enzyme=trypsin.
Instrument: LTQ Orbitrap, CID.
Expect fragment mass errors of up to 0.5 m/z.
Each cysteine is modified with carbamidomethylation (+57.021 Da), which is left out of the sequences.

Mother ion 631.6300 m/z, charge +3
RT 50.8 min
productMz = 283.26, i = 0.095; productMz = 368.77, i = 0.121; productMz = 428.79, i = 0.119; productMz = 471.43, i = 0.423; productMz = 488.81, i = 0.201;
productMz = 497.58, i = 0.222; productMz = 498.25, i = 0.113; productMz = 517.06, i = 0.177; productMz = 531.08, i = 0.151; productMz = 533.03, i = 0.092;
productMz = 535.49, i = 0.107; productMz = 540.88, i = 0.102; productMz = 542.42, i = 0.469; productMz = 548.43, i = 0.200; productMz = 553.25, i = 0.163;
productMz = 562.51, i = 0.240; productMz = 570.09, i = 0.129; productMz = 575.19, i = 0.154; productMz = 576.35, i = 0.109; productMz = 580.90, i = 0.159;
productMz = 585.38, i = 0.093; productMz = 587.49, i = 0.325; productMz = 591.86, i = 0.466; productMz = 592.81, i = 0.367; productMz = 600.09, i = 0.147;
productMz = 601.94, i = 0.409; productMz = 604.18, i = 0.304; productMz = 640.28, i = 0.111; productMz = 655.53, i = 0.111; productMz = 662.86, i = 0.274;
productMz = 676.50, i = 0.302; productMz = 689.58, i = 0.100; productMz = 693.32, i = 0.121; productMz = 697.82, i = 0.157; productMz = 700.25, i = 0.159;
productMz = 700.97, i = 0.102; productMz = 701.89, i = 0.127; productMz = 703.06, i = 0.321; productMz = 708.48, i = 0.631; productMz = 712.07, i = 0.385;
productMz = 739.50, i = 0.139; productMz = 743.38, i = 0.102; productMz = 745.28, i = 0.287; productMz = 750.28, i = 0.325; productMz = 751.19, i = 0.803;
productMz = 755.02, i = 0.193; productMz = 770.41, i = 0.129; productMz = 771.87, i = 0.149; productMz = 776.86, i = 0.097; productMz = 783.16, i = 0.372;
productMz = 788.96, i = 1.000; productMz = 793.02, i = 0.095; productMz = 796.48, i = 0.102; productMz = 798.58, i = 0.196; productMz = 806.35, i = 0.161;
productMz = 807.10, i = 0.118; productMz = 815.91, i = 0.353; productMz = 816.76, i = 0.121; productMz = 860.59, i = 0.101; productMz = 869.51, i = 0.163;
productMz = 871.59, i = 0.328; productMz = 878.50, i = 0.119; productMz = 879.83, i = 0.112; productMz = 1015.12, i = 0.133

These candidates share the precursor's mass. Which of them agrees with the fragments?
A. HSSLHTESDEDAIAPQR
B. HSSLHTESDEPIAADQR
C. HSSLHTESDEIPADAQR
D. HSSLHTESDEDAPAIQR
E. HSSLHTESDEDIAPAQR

E, peptide HSSLHTESDEDIAPAQR.

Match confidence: 0.99
Ions assigned: 542.42 y5, 471.43 y4, 712.07 b13^2, 703.06 b13-H2O^2, 676.50 b12^2, 562.51 b10^2 or b5, 770.41 y7, 878.50 y16^2, 655.53 y6